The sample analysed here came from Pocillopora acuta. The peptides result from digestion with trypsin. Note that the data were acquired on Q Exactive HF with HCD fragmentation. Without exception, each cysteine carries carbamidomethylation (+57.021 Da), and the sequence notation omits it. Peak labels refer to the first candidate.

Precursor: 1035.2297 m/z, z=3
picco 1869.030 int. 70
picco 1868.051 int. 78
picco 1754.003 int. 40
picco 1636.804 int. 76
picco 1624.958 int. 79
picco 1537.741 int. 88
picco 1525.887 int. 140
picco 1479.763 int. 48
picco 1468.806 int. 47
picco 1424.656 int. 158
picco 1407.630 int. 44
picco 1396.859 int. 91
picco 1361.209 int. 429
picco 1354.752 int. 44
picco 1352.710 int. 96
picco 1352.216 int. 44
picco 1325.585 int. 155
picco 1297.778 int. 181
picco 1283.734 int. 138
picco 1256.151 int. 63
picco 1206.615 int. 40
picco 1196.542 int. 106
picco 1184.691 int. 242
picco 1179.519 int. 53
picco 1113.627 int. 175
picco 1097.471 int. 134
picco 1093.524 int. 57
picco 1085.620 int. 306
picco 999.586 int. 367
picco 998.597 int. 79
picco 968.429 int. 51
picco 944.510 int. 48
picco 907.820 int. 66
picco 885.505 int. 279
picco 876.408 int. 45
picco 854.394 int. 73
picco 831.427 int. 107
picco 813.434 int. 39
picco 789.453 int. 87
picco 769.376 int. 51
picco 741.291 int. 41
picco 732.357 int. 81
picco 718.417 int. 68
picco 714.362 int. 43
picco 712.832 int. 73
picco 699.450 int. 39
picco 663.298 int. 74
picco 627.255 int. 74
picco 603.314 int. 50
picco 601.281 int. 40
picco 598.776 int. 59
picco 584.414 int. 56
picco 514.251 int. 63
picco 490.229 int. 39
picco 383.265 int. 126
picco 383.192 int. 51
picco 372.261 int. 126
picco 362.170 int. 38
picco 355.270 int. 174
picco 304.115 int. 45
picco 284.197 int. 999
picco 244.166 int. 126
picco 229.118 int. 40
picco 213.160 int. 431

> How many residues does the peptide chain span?
Residues: 29.

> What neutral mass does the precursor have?
3102.667 Da, calculated as (m/z − 1.00728) × 3.

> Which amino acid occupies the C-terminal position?
Lysine [K].

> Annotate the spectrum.
213.160 (b2); 229.118 (int. EV); 244.166 (y2); 284.197 (b3); 355.270 (a4); 372.261 (y3); 383.192 (int. PLGD); 383.265 (b4); 584.414 (y5); 699.450 (y6); 885.505 (y8); 998.597 (y9); 1085.620 (y10); 1184.691 (y11); 1256.151 (y23(2+)); 1297.778 (y12); 1352.216 (y25-18(2+)); 1352.710 (y25-17(2+)); 1361.209 (y25(2+)); 1396.859 (y13); 1525.887 (y14); 1624.958 (y15); 1754.003 (y16); 1868.051 (y17)

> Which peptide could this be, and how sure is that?
* VIAVPLGDEDNLNEVEVIVSIGEDVIKPK (prob. 0.99)

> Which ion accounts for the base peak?
At m/z 284.197 the ion is b3, which denotes the first 3 residues (VIA), charge 1+.